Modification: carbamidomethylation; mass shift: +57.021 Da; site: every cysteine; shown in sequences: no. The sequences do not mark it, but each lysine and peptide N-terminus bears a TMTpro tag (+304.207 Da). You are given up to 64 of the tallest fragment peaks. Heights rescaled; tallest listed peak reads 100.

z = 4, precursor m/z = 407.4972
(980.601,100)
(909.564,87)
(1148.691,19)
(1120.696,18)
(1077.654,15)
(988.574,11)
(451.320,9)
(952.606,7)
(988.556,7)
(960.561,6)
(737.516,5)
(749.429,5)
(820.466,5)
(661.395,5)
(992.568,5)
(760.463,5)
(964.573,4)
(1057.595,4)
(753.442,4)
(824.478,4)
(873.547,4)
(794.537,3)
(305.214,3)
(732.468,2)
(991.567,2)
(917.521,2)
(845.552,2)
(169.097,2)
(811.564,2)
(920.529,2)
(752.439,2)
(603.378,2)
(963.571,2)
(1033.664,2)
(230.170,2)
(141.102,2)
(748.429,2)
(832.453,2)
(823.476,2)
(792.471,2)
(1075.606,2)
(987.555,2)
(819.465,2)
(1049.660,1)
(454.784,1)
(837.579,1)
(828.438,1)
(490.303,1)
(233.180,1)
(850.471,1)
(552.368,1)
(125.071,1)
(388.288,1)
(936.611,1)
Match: RAEVLDSTK (90%)
Precursor error: -0.0 ppm
Cleavages seen: 6 of 8
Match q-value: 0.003
Protein: Cytochrome b-c1 complex subunit Rieske, mitochondrial (Uqcrfs1, P20788)
Position in protein: 93-101
Organism: Rattus norvegicus
Precursor neutral mass: 1625.960 Da
Order not fixed by the main ion series: R1-E3
Labelled peaks: [(988.57, "b6"), (451.32, "y1"), (661.40, "b3"), (760.46, "b4"), (1057.60, "b7-H2O"), (873.55, "b5"), (305.21, "tag ion"), (732.47, "a4"), (845.55, "a5"), (1075.61, "b7"), (552.37, "y2")]

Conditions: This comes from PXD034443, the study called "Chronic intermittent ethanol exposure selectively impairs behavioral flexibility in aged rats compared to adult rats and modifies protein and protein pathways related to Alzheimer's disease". Organism(s): Rattus norvegicus. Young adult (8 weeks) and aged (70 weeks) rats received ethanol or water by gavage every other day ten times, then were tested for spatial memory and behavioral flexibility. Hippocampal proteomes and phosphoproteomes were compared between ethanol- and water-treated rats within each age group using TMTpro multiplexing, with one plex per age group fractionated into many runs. Sample details: material: hippocampus; time: aged (70 weeks old at start); tmt mix: ethanol gavage and water gavage rats; fraction: 1. Protease for the digest: trypsin. Data acquired on Q Exactive HF.